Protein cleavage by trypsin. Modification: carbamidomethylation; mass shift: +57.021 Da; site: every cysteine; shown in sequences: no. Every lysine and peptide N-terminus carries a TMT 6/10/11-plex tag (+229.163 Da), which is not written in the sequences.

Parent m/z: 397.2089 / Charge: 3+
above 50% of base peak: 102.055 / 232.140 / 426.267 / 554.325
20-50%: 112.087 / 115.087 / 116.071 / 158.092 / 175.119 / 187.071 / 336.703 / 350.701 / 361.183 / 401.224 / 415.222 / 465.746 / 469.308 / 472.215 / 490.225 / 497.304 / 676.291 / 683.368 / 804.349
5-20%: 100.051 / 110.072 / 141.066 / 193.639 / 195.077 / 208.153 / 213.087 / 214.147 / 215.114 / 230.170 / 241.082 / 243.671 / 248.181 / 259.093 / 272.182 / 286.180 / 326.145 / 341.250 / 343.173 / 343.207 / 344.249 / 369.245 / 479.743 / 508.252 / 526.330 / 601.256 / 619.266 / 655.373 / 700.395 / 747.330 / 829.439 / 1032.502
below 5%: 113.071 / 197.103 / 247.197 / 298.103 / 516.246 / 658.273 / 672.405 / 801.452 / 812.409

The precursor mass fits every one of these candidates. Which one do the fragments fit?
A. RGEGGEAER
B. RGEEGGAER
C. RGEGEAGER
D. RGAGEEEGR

Option D. The number of matched b and y ions is 5 for A, 5 for B, 8 for C and 16 for D.

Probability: 99%
Ion assignments:
- 175.119: y1
- 232.140: y2
- 361.183: y3
- 490.225: y4
- 619.266: y5
- 676.291: y6
- 747.330: y7
- 804.349: y8
- 193.639: b1²⁺
- 286.180: b4²⁺
- 700.395: b5
- 350.701: b5²⁺
- 829.439: b6
- 415.222: b6²⁺
- 479.743: b7²⁺
- 508.252: b8²⁺
- 158.092: y1-NH3
- 215.114: y2-NH3
- 343.173: y3-H2O
- 472.215: y4-H2O
- 601.256: y5-H2O
- 658.273: y6-H2O
- 426.267: b2-NH3
- 497.304: b3-NH3
- 554.325: b4-NH3
- 683.368: b5-NH3
- 812.409: b6-NH3
- 187.071: int(GE)
- 241.082: int(EE-H2O)
- 259.093: int(EE)
- 102.055: imm(E)
- 112.087: imm(R-NH3)
- 230.170: whole tag